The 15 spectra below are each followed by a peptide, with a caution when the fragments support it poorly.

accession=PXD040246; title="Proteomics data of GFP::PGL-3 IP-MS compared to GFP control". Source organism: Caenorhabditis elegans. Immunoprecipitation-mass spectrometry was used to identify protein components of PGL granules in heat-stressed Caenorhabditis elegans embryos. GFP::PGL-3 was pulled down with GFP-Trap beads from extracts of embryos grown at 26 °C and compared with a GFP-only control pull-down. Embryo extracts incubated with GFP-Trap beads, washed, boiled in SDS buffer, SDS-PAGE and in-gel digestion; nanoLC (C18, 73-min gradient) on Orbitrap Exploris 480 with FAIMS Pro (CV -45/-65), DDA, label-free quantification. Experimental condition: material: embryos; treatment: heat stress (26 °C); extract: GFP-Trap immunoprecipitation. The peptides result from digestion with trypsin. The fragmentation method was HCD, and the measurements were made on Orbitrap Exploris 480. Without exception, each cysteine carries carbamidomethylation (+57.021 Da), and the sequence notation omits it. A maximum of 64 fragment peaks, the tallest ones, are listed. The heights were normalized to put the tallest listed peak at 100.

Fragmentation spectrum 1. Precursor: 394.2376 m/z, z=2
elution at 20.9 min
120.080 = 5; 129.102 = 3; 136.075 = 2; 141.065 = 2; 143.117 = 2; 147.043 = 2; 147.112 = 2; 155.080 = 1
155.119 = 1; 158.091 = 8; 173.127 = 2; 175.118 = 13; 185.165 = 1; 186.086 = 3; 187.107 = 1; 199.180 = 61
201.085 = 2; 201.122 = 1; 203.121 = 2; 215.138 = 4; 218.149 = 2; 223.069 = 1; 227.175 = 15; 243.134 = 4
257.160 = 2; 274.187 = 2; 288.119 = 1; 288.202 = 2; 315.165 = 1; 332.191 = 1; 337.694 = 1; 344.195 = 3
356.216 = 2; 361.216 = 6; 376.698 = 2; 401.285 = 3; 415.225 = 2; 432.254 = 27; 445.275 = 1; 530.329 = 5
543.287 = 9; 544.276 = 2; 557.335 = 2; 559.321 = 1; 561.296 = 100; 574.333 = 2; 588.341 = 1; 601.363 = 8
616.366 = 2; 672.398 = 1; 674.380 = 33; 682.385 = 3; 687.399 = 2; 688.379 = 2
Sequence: LLEASVR (95%)
Mods: none | Formula: C34H62N10O11 | Calculated mass: 786.4600 Da | Bond coverage: 6 of 6 | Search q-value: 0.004 | Order not fixed by the main ion series: none
Marked peaks: 175.118 y(1), 274.187 y(2), 361.216 y(3), 432.254 y(4), 561.296 y(5), 674.380 y(6), 337.694 y(6)^2+, 227.175 b(2), 356.216 b(3), 158.091 y(1)-NH3, 257.160 y(2)-NH3, 344.195 y(3)-NH3, 415.225 y(4)-NH3, 543.287 y(5)-H2O, 544.276 y(5)-NH3, 199.180 a(2), 187.107 internal SV, 201.085 internal EA, 215.138 internal LE-CO, 243.134 internal LE, 288.119 internal EAS

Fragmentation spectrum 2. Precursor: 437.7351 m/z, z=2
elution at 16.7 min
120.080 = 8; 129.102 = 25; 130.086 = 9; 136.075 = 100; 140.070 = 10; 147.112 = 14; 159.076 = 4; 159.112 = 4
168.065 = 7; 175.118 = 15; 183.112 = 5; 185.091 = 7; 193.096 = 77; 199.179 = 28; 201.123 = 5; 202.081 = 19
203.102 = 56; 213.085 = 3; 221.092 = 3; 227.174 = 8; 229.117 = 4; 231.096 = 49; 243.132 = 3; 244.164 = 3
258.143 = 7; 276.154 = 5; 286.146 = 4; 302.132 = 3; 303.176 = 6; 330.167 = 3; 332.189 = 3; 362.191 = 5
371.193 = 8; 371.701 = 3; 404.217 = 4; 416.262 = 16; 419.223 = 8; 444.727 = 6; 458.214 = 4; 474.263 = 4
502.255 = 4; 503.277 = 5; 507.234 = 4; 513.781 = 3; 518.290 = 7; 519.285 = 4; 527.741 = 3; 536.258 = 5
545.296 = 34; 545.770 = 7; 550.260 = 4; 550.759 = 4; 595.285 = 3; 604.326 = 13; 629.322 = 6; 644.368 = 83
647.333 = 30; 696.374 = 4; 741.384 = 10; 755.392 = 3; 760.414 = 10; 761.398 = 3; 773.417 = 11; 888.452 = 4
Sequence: TEVELQR (95%)
Mods: none | Formula: C36H63N11O14 | Calculated mass: 873.4556 Da | Bond coverage: 6 of 6 | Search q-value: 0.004 | Order not fixed by the main ion series: none
Marked peaks: 175.118 y(1), 303.176 y(2), 416.262 y(3), 545.296 y(4), 644.368 y(5), 773.417 y(6), 231.096 b(2), 330.167 b(3), 286.146 y(2)-NH3, 755.392 y(6)-H2O, 213.085 b(2)-H2O, 203.102 a(2), 371.193 internal ELQ

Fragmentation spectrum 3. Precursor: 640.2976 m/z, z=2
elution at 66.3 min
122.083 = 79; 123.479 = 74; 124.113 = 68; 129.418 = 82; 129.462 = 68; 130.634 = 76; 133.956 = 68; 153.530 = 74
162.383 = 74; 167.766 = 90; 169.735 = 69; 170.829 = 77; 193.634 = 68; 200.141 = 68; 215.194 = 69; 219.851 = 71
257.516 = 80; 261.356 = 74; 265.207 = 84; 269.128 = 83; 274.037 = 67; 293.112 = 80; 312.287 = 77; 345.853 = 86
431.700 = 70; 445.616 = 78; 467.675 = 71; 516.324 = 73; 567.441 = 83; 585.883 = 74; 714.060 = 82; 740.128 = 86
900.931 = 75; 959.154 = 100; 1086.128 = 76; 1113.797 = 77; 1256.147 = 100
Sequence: unknown

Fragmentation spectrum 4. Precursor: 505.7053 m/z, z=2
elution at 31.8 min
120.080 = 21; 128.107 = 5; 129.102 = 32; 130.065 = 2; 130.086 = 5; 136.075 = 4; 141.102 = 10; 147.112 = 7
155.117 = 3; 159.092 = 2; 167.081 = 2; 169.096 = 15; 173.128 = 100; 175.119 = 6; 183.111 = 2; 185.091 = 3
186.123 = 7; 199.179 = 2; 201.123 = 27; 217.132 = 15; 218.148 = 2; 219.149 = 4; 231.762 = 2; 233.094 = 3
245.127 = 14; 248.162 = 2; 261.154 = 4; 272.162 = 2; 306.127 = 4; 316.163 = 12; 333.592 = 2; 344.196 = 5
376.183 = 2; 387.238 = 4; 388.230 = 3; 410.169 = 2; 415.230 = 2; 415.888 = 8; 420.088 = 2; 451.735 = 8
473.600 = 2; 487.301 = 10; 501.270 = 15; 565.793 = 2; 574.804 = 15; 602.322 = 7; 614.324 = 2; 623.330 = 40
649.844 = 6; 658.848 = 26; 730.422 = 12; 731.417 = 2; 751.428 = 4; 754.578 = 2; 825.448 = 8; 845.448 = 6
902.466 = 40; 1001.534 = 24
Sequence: unidentified

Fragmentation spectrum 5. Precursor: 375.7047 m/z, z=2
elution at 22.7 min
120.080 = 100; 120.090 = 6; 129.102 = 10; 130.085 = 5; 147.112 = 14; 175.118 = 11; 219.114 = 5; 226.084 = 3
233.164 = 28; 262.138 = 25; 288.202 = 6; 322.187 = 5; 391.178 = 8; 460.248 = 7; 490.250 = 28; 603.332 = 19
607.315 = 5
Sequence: unknown

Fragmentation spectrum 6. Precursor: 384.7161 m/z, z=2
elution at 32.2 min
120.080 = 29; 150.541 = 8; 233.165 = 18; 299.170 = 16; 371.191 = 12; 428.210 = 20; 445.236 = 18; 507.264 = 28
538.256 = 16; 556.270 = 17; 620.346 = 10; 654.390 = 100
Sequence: none found

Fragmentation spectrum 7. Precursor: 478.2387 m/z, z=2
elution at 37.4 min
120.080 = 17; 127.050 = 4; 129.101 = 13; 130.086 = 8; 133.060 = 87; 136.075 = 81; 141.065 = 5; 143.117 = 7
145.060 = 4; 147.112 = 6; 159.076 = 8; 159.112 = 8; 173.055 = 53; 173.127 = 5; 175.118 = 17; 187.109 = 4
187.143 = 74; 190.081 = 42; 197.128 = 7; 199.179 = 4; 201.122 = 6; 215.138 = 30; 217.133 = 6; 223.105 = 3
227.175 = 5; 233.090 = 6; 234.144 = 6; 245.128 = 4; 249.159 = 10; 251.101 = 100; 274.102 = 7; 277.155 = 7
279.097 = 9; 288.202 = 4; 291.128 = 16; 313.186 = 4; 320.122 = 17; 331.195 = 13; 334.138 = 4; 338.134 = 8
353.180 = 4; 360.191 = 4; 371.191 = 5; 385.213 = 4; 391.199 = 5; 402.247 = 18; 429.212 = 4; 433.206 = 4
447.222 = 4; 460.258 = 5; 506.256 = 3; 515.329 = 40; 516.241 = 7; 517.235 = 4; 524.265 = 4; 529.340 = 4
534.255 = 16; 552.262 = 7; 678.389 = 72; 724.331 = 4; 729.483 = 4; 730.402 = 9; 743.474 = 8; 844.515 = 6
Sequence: TLSSYLTGN (80%)
Marked peaks: 133.060 y(1), 190.081 y(2), 291.128 y(3), 215.138 b(2), 552.262 b(5), 173.055 y(2)-NH3, 274.102 y(3)-NH3, 197.128 b(2)-H2O, 371.191 b(4)-H2O, 534.255 b(5)-H2O, 187.143 a(2), 524.265 a(5), 141.065 internal TG-H2O, 159.076 internal TG, 173.127 internal LS-CO, 201.122 internal LS, 223.105 internal SY-CO, 233.090 internal SY-H2O, 249.159 internal YL-CO, 251.101 internal SY, 277.155 internal YL, 320.122 internal SSY-H2O, 338.134 internal SSY, 136.075 imm. Y

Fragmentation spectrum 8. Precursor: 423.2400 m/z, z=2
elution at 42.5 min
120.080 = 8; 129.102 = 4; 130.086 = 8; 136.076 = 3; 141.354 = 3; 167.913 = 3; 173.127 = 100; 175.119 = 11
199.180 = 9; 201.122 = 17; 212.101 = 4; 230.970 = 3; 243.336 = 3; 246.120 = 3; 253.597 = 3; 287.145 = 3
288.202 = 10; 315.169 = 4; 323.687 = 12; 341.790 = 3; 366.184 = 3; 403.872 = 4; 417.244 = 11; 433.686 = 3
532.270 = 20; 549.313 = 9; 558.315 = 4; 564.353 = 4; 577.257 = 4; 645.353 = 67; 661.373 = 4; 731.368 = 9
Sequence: SILDELR (85%)
Mods: none | Formula: C36H64N10O13 | Calculated mass: 844.4654 Da | Bond coverage: 5 of 6 | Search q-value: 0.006 | Order not fixed by the main ion series: S1-I2
Marked peaks: 175.119 y(1), 288.202 y(2), 417.244 y(3), 532.270 y(4), 645.353 y(5), 201.122 b(2), 173.127 a(2)

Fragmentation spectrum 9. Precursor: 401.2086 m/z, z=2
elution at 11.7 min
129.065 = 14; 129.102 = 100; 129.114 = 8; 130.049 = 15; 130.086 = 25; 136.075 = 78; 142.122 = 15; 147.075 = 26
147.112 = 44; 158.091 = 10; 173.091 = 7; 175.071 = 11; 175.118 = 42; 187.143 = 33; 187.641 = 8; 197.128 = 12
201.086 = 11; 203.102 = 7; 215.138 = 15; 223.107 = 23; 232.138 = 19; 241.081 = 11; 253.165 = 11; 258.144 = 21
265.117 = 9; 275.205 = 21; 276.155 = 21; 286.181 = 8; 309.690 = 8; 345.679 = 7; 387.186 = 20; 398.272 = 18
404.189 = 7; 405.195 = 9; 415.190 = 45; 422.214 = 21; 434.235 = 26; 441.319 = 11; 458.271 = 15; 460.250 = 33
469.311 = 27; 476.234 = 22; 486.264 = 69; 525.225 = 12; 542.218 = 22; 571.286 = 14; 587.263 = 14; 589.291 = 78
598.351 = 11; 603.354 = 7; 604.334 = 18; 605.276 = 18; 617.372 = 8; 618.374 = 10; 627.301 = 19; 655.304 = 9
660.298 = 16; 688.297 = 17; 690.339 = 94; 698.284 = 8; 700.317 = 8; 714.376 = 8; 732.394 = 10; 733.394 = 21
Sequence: unassigned

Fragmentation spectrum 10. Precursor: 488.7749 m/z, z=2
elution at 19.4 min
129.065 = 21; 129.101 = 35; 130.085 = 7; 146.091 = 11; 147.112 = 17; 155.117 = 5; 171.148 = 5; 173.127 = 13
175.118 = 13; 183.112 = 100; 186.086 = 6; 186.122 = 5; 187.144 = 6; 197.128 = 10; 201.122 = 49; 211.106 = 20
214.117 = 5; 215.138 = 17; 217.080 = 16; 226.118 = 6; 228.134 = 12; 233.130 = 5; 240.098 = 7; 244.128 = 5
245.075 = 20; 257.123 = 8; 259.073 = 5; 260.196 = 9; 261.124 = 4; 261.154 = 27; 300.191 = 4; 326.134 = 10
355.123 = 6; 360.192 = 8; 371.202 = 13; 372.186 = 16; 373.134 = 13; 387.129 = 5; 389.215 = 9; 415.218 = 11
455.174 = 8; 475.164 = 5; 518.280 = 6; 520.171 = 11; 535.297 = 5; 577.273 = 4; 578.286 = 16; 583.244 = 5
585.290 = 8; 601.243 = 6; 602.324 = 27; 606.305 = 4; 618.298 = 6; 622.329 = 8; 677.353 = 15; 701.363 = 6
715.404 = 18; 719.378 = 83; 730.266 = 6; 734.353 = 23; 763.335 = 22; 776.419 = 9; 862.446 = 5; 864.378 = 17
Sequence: SLVVSTAGSR (80%)
Marked peaks: 175.118 y(1), 578.286 y(6), 677.353 y(7), 776.419 y(8), 201.122 b(2), 300.191 b(3), 183.112 b(2)-H2O, 173.127 a(2)

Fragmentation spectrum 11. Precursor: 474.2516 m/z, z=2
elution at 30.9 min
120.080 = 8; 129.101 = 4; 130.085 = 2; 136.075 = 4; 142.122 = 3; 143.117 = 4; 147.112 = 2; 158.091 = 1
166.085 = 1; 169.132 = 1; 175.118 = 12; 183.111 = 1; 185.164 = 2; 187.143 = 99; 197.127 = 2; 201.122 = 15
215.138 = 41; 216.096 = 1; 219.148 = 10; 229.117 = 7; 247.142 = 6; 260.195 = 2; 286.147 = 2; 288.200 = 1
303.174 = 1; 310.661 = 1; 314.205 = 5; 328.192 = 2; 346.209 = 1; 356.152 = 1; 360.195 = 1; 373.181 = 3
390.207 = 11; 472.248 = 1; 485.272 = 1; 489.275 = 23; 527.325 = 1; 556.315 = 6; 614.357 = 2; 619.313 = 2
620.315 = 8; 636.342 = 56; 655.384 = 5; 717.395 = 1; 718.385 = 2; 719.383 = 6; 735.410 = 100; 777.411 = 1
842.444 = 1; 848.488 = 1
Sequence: DLVM(ox)NALR (45%)
Marked peaks: 175.118 y(1), 288.200 y(2), 620.315 y(5), 310.661 y(5)^2+, 719.383 y(6), 360.195 y(6)^2+, 229.117 b(2), 158.091 y(1)-NH3, 556.315 y(5)-CH4SO, 655.384 y(6)-CH4SO, 201.122 a(2)

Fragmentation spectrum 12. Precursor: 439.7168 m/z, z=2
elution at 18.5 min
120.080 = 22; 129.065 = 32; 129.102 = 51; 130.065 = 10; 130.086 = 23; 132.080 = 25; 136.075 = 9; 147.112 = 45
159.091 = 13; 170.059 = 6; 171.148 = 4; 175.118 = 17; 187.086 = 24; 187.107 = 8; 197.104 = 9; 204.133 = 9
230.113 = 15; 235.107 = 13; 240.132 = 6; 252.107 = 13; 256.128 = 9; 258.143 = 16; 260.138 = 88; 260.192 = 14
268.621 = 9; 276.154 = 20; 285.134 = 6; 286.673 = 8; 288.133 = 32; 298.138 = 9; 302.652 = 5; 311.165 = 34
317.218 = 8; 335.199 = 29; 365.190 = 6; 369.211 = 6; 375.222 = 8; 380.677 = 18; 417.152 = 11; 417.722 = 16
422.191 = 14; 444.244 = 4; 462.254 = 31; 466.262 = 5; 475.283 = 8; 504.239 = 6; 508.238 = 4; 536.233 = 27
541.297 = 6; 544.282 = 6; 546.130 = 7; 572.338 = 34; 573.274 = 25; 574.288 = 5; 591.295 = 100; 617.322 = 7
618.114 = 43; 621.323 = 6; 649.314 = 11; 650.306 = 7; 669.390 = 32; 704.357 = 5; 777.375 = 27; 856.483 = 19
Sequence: TWESVEK (98%)
Mods: none | Formula: C39H59N9O14 | Calculated mass: 877.4181 Da | Bond coverage: 6 of 6 | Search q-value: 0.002 | Order not fixed by the main ion series: none
Marked peaks: 147.112 y(1), 276.154 y(2), 375.222 y(3), 462.254 y(4), 591.295 y(5), 777.375 y(6), 288.133 b(2), 129.102 y(1)-H2O, 130.086 y(1)-NH3, 258.143 y(2)-H2O, 444.244 y(4)-H2O, 380.677 y(6)-NH3^2+, 260.138 a(2), 159.091 imm. W

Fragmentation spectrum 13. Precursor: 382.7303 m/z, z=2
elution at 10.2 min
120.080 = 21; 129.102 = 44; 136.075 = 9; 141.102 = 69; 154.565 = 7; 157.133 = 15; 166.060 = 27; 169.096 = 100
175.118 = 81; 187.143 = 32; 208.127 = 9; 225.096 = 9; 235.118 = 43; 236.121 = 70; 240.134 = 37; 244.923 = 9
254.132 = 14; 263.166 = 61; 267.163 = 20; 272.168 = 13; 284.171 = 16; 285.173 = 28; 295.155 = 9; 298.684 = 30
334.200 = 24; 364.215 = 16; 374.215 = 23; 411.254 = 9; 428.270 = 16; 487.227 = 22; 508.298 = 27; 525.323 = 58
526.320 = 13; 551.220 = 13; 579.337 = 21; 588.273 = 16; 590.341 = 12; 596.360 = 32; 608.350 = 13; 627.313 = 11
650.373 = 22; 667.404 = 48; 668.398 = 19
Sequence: none found

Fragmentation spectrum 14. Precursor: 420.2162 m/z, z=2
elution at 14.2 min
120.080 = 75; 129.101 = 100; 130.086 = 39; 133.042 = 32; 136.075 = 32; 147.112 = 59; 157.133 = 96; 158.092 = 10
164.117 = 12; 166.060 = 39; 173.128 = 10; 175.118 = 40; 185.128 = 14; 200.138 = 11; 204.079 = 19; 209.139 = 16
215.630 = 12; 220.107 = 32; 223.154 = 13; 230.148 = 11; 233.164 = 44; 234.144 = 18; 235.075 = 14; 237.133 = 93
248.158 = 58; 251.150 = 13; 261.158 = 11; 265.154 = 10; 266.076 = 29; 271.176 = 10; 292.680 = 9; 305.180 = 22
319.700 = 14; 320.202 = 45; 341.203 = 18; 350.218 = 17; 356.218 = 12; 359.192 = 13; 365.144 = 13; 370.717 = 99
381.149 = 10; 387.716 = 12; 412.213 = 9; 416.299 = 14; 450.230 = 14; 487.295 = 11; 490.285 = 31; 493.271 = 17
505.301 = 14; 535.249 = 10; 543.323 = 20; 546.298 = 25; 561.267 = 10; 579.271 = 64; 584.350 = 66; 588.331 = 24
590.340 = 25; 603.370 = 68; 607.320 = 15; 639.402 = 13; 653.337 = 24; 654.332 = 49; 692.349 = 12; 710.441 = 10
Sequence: unassigned

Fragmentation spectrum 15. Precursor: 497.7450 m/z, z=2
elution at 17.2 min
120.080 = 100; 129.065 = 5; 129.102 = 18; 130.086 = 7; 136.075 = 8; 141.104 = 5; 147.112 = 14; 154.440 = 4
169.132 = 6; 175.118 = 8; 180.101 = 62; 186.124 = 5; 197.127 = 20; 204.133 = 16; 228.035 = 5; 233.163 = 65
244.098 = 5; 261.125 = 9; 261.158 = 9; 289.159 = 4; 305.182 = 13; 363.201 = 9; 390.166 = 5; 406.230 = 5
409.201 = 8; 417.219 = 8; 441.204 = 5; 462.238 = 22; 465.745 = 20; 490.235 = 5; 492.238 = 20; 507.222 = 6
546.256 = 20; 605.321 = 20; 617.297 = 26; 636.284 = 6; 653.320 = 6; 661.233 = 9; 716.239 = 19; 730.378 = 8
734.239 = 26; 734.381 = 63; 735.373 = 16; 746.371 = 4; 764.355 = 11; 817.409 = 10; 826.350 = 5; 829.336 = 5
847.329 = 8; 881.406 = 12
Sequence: LM(ox)EIETSR (80%)
Marked peaks: 175.118 y(1), 363.201 y(3), 492.238 y(4), 605.321 y(5), 734.381 y(6), 881.406 y(7), 441.204 y(7)^2+, 261.125 b(2), 390.166 b(3), 197.127 b(2)-CH4SO, 465.745 parent-CH4SO^2+